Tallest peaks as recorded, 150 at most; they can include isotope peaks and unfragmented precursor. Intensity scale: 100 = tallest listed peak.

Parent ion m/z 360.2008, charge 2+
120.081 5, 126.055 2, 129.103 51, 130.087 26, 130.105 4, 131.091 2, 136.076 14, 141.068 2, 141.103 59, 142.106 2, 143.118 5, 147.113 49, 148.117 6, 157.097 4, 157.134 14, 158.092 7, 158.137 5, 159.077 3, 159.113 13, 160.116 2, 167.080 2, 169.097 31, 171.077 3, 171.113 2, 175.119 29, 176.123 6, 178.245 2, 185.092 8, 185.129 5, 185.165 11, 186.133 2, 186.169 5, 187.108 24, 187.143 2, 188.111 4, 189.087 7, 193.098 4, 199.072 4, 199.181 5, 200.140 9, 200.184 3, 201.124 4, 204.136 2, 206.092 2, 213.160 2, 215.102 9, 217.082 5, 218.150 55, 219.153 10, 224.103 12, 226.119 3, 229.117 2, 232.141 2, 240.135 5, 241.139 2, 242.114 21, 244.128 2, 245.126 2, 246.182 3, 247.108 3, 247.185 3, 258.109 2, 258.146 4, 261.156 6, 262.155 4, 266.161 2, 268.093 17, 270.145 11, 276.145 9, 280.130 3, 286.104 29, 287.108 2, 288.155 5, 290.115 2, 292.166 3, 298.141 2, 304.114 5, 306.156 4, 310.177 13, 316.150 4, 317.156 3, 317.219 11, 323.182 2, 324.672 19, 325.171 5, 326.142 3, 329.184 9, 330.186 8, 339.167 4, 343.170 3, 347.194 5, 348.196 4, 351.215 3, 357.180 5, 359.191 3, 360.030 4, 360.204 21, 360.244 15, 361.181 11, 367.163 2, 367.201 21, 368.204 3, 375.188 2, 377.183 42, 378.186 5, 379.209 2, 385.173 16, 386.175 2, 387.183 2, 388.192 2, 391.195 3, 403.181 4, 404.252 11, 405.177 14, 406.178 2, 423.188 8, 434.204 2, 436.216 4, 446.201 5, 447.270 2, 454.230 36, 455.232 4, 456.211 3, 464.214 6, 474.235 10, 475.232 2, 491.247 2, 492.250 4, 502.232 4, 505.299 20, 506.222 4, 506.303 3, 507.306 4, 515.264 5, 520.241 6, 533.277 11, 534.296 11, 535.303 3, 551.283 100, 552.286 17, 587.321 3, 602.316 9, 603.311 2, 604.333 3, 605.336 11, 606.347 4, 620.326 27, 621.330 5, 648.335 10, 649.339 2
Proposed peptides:
1. VDTSVAK	very high
Molecular formula: C30H54N8O12
Monoisotopic mass: 718.3861 Da
Explained intensity: 33%
Bond coverage: 6 of 6
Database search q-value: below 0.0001
Protein match: Copper amine oxidase-like protein (Moth_2343, Q2RG10)
Location: 287-293
Protein's organism: Moorella thermoacetica
Precursor neutral mass: 718.387 Da
Order not shown by the fragments: none
Peak annotations: 129.103 (y1-H2O); 130.087 (y1-NH3); 130.105 (y1-H2O M+1); 131.091 (y1-NH3 M+1); 147.113 (y1); 148.117 (y1 M+1); 187.108 (a2); 188.111 (a2 M+1); 200.140 (y2-H2O); 201.124 (y2-NH3); 215.102 (b2); 218.150 (y2); 219.153 (y2 M+1); 240.135 (internal SVA-H2O); 258.146 (internal SVA); 286.104 (internal DTS-H2O); 287.108 (internal DTS-H2O M+1); 288.155 (a3); 298.141 (b3-H2O); 304.114 (internal DTS); 316.150 (b3); 317.219 (y3); 359.191 (internal TSVA); 360.204 (prec^2+); 375.188 (a4); 385.173 (b4-H2O); 386.175 (b4-H2O M+1); 403.181 (b4); 404.252 (y4); 505.299 (y5); 506.303 (y5 M+1); 602.316 (y6-H2O); 620.326 (y6); 621.330 (y6 M+1)
Probable second peptide in the scan: APPSGYK/2 at m/z 360.19, with 169.097 (b2); 310.177 (y2); 367.201 (y3); 454.230 (y4); 551.283 (y5); 648.335 (y6)

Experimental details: Organism of origin: Moorella thermoacetica ATCC 39073. The digesting enzyme was trypsin. The fragmentation method was HCD, and the measurements were made on Orbitrap Fusion Lumos.